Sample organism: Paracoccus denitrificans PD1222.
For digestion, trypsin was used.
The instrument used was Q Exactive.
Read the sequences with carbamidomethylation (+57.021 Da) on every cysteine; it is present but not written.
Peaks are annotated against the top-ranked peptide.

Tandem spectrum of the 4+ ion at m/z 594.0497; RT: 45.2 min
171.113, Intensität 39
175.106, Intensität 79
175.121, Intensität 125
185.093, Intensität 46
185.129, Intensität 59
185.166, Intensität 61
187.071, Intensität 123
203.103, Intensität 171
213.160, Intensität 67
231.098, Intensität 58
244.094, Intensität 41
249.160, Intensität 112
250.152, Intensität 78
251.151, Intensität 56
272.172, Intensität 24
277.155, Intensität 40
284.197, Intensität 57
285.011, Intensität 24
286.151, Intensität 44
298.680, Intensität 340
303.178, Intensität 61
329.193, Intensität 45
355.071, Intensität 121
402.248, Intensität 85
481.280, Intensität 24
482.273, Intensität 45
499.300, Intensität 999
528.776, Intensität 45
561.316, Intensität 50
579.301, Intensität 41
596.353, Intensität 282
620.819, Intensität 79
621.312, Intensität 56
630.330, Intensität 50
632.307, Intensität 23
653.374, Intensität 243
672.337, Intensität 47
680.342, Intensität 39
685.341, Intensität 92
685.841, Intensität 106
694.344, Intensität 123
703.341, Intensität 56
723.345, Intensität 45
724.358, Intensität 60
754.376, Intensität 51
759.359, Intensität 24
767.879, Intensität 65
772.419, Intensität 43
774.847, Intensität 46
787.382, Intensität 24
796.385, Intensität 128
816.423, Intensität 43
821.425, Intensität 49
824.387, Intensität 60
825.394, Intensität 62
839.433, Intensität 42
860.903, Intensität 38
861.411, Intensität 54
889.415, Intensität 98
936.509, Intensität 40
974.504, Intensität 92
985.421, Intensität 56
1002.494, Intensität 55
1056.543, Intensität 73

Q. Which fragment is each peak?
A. 175.121 = y1 +R; 303.178 = y2 +Q; 402.248 = y3 +V; 499.300 = y4 +P; 250.152 = y4++; 596.353 = y5 +P; 298.680 = y5++; 653.374 = y6 +G; 839.433 = y8 +GE; 277.155 = b2 +IY; 561.316 = b4 +QR; 1056.543 = b9; 528.776 = b9++; 579.301 = b10++ +T; 694.344 = b12++ +TE; 767.879 = b13++ +F; 796.385 = b14++ +G; 860.903 = b15++ +E; 889.415 = b16++ +G; 286.151 = y2-NH3; 482.273 = y4-NH3; 821.425 = y8-H2O; 620.819 = b11-H2O++; 621.312 = b11-NH3++; 685.341 = b12-H2O++; 685.841 = b12-NH3++; 759.359 = b13-NH3++; 787.382 = b14-H2O++; 249.160 = a2; 185.093 = TT-H2O internal; 187.071 = GE internal; 203.103 = TT internal; 231.098 = TE internal; 244.094 = GEG internal; 861.411 = b15++ iso1

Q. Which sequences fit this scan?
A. IYQRPFGGHTTEFGEGPPVQR 99%

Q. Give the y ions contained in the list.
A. y1, y2, y3, y4, y5, y6 and y8.